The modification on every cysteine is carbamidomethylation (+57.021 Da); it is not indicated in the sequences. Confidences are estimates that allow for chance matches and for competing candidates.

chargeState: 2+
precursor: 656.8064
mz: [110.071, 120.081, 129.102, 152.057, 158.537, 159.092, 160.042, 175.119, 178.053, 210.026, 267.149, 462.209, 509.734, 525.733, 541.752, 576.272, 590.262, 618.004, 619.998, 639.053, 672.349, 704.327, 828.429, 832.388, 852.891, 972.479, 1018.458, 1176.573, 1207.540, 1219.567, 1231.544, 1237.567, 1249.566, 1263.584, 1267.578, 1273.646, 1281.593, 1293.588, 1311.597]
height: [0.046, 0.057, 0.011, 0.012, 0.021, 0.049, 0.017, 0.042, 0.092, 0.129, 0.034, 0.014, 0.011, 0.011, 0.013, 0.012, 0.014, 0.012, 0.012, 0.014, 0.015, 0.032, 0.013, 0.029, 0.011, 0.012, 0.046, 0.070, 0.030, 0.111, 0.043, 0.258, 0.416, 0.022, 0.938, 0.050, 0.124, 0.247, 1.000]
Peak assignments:
immonium F 120.081
immonium W 159.092
y1 175.119
a2 267.149
y8^2 509.734
y5 576.272
y6 704.327
y7 832.388
y8 1018.458
Peptide matches:
  FFWQQTGQDR [90%]
Mods: none
Precursor mass error: -1.1 ppm
Matched intensity: 8%
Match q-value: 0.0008
Residues whose order the peaks leave open: T6-D9

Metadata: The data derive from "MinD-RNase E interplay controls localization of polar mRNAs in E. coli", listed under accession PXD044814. organism=Escherichia coli. Recorded for this sample: strain: chi1488 (minicell-producing); material: minicells (cell poles); extract: anti-GFP pull-down of MS2-GFP-bound RNA, on-bead tryptic digest. Enzyme: trypsin. Instrument used: Q Exactive Plus. The software merged each recognised isotope cluster into one peak at charge 1.